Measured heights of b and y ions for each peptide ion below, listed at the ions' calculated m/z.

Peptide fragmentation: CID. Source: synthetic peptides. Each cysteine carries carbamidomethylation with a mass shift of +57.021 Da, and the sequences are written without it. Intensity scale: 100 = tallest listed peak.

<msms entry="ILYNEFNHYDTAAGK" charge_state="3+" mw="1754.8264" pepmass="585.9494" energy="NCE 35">
<mz_array>204.134 224.132 227.175 275.171 346.208 363.177 390.239 431.706 447.256 488.728 504.282 516.251 562.262 562.283 597.783 626.783 633.324 655.296 683.805 725.346 741.338 765.336 780.393 805.368 821.878 862.405 894.436 976.448 1031.495 1123.517 1194.558 1252.559</mz_array>
<intensity_array>1 1 5 1 1 1 1 1 1 1 1 1 4 4 1 2 1 1 5 1 1 100 1 1 13 1 1 1 1 1 1 1</intensity_array>
<annotation>"y(2)" "y(5)^2" "b(2)" "y(3)" "y(4)" "y(7)^2" "b(3)" "y(8)^2" "y(5)" "y(9)^2" "b(4)" "b(8)^2" "y(10)^2" "y(6)" "b(9)^2" "y(11)^2" "b(5)" "b(10)^2" "y(12)^2" "y(7)" "b(12)^2" "y(13)^2" "b(6)" "b(14)^2" "y(14)^2" "y(8)" "b(7)" "y(9)" "b(8)" "y(10)" "b(9)" "y(11)"</annotation>
</msms>

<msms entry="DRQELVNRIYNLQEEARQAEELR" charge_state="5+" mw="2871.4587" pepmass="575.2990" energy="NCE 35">
<mz_array>175.119 200.601 209.126 265.122 272.135 288.203 301.167 309.166 321.664 371.198 373.196 375.544 400.194 417.246 428.220 451.246 453.560 467.913 486.765 505.607 506.270 529.237 529.269 546.288 548.294 551.286 562.812 583.624 591.308 615.807 617.325 621.318 634.322 642.321 644.344 673.352 679.837 701.365 711.366 736.379 741.389 744.389 745.384 752.721 757.907 776.400 793.400 819.414 821.937 855.432 862.428 867.784 886.458 901.485 931.474 972.522 986.498 1009.524 1011.533 1064.548 1066.546 1116.080 1124.617 1128.578 1164.096 1172.622 1230.607 1301.173 1401.723</mz_array>
<intensity_array>3 1 1 1 2 5 1 1 3 5 2 2 1 4 2 4 7 6 10 14 11 8 8 11 7 30 8 3 13 100 27 5 6 38 20 4 22 82 14 6 4 11 3 1 31 6 3 2 11 1 1 1 3 1 1 1 1 1 1 1 1 1 1 1 1 1 1 1 1</intensity_array>
<annotation>"y(1)" "b(3)^2" "y(3)^2" "b(4)^2" "b(2)" "y(2)" "y(7)^3" "y(5)^2" "b(5)^2" "b(6)^2" "y(6)^2" "b(9)^3" "b(3)" "y(3)" "b(7)^2" "y(7)^2" "y(11)^3" "b(11)^3" "y(8)^2" "b(12)^3" "b(8)^2" "b(4)" "y(13)^3" "y(4)" "b(13)^3" "y(9)^2" "b(9)^2" "y(14)^3" "b(14)^3" "y(10)^2" "y(5)" "y(15)^3" "b(15)^3" "b(5)" "b(10)^2" "y(16)^3" "y(11)^2" "b(11)^2" "y(17)^3" "y(12)^2" "b(6)" "y(18)^3" "y(6)" "b(18)^3" "b(12)^2" "b(19)^3" "y(13)^2" "b(20)^3" "b(13)^2" "b(7)" "b(21)^3" "y(21)^3" "b(14)^2" "y(7)" "y(15)^2" "y(8)" "b(16)^2" "y(16)^2" "b(8)" "b(17)^2" "y(17)^2" "y(18)^2" "b(9)" "b(18)^2" "b(19)^2" "y(19)^2" "y(10)" "y(21)^2" "b(11)"</annotation>
</msms>

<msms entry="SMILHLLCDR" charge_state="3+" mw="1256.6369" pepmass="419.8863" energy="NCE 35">
<mz_array>145.577 175.119 219.080 225.592 282.134 290.146 291.657 332.164 338.676 348.199 404.741 407.205 445.248 450.177 463.747 484.756 542.270 563.261 582.307 585.810 676.345 695.391 808.475 813.404 926.488</mz_array>
<intensity_array>1 4 97 1 1 2 1 15 4 2 14 45 1 23 100 1 3 10 3 41 10 2 1 3 1</intensity_array>
<annotation>"y(2)^2" "y(1)" "b(2)" "y(3)^2" "y(4)^2" "y(2)" "b(5)^2" "b(3)" "y(5)^2" "b(6)^2" "b(7)^2" "y(6)^2" "b(4)" "y(3)" "y(7)^2" "b(8)^2" "b(9)^2" "y(4)" "b(5)" "y(9)^2" "y(5)" "b(6)" "b(7)" "y(6)" "y(7)"</annotation>
</msms>

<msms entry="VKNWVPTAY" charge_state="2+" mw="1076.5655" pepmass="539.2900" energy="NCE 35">
<mz_array>182.081 228.171 253.118 314.184 342.214 354.166 362.711 413.235 448.753 451.219 528.293 550.287 627.361 724.414 736.366 825.462 850.409 896.499 978.504</mz_array>
<intensity_array>4 2 2 1 1 1 1 1 6 100 8 6 88 1 1 3 5 12 1</intensity_array>
<annotation>"y(1)" "b(2)" "y(2)" "b(5)^2" "b(3)" "y(3)" "b(6)^2" "b(7)^2" "b(8)^2" "y(4)" "b(4)" "y(5)" "b(5)" "b(6)" "y(6)" "b(7)" "y(7)" "b(8)" "y(8)"</annotation>
</msms>